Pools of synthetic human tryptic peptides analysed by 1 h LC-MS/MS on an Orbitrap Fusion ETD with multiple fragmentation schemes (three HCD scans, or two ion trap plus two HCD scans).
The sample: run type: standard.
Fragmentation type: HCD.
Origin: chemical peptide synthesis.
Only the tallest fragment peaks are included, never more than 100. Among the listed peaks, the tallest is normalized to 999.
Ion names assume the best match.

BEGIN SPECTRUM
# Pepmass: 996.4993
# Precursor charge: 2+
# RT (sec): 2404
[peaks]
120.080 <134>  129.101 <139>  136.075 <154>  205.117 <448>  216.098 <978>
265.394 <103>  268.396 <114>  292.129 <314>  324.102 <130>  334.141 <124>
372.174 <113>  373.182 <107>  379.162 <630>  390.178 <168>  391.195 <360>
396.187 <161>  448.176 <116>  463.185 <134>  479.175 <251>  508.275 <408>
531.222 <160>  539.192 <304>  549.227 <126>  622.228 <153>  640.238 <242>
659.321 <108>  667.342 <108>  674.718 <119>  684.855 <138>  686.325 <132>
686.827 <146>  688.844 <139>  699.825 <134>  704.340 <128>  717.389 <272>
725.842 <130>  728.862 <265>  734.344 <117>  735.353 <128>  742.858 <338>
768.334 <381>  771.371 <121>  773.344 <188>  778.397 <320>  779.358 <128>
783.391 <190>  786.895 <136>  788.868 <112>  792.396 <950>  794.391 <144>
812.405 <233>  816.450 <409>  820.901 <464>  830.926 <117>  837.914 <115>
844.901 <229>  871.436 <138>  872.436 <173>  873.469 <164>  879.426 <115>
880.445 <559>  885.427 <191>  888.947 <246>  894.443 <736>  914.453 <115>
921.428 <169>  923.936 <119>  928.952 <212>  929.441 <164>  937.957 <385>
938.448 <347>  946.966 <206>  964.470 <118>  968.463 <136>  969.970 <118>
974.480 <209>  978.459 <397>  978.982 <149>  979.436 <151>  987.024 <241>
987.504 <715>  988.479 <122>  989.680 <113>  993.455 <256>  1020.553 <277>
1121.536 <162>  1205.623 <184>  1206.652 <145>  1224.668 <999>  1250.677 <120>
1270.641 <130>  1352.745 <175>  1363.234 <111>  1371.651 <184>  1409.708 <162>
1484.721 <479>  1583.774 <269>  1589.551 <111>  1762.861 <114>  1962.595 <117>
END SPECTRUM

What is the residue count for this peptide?
Length: 17 residues.

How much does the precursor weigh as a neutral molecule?
Mass (neutral) 1990.984 Da, computed as (m/z − 1.00728) × 2.

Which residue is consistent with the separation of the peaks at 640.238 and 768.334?
The peaks are 128.096 apart, matching lysine (K) with residue mass 128.095.

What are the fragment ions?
[(205.117, "y2+ +SV"), (508.275, "y5+ +VGF"), (1224.668, "y11+"), (1352.745, "y12+ +K"), (888.947, "y15++ +YC[Carbamidomethyl]T"), (216.098, "b2+ +TN"), (379.162, "b3+ +Y"), (539.192, "b4+ +C[Carbamidomethyl]"), (640.238, "b5+ +T"), (768.334, "b6+ +K"), (993.455, "b8+ +PQ"), (1121.536, "b9+ +K"), (1371.651, "b11+ +SY"), (686.325, "b11++"), (1484.721, "b12+ +L"), (742.858, "b12++"), (1583.774, "b13+ +V"), (792.396, "b13++"), (820.901, "b14++ +G"), (894.443, "b15++ +F"), (937.957, "b16++ +S"), (391.195, "y4-H2O+"), (1206.652, "y11-H2O+"), (880.445, "y15-NH3++"), (622.228, "b5-H2O+"), (734.344, "b12-NH3++"), (783.391, "b13-H2O++"), (812.405, "b14-NH3++"), (885.427, "b15-H2O++"), (928.952, "b16-H2O++"), (929.441, "b16-NH3++"), (987.504, "p-H2O++"), (292.129, "internal GFS"), (324.102, "internal YC[Carbamidomethyl]"), (390.178, "internal C[Carbamidomethyl]TK"), (717.389, "internal PQKSYL"), (120.080, "imm. F"), (136.075, "imm. Y"), (686.827, "b11++ iso1")]

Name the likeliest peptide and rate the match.
TNYC[Carbamidomethyl]TKPQKSYLVGFSV
Certainty: high, 99%

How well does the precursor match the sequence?
m/z calculated: 996.4984. Resulting error: +0.9 ppm.